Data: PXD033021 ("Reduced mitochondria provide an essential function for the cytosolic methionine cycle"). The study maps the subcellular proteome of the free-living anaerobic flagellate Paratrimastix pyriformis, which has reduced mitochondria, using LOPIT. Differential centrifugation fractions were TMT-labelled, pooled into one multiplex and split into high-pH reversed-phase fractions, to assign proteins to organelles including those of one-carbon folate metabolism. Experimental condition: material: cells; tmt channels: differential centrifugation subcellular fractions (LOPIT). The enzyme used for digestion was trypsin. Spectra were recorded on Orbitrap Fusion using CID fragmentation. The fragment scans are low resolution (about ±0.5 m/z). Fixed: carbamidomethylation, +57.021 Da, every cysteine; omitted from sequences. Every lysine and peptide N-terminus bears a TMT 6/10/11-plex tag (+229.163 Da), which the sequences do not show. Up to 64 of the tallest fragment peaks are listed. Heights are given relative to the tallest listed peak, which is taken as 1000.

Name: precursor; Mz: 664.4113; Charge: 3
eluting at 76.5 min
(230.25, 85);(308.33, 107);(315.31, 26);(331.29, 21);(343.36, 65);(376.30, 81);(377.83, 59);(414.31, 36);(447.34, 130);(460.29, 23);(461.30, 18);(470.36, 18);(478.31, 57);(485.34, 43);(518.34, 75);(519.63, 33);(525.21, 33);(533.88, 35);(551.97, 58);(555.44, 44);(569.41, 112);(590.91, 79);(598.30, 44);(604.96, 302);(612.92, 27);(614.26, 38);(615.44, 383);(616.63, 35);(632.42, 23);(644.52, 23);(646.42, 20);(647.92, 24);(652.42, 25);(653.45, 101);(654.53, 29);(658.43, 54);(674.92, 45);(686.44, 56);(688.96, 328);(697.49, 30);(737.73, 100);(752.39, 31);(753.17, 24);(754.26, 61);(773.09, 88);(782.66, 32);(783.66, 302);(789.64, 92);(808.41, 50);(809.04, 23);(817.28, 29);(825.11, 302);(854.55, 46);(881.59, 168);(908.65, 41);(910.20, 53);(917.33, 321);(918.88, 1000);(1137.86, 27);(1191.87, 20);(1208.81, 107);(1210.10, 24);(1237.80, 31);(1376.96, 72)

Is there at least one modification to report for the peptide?
No, none to report.

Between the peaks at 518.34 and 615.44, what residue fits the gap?
Between the peaks lies a gap of 97.10, matching proline (P), for which the residue mass is 97.05.

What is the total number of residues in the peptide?
16 amino acid residues.

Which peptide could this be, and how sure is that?
LAAIRPQSAAPAPAAK (almost certain)

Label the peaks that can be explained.
376.30 [y1+]; 447.34 [y2+]; 518.34 [y3+]; 615.44 [y4+]; 308.33 [y4++]; 686.44 [y5+]; 783.66 [y6+]; 854.55 [y7+]; 1237.80 [y11+]; 697.49 [y12++]; 789.64 [y14++]; 825.11 [y15++]; 343.36 [b1+]; 414.31 [b2+]; 485.34 [b3+]; 377.83 [b5++]; 533.88 [b8++]; 1137.86 [b9+]; 569.41 [b9++]; 1208.81 [b10+]; 604.96 [b10++]; 653.45 [b11++]; 688.96 [b12++]; 737.73 [b13++]; 773.09 [b14++]; 644.52 [b11-H2O++]; 315.31 [a1+]; 616.63 [y4+ iso1]

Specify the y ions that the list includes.
y1, y2, y3, y4, y5, y6, y7, y11, y12, y14 and y15.

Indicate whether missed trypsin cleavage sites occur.
No.

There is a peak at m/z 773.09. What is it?
The ion b14++ gives the peak at m/z 773.09; it corresponds to the first 14 residues (LAAIRPQSAAPAPA), charge 2+.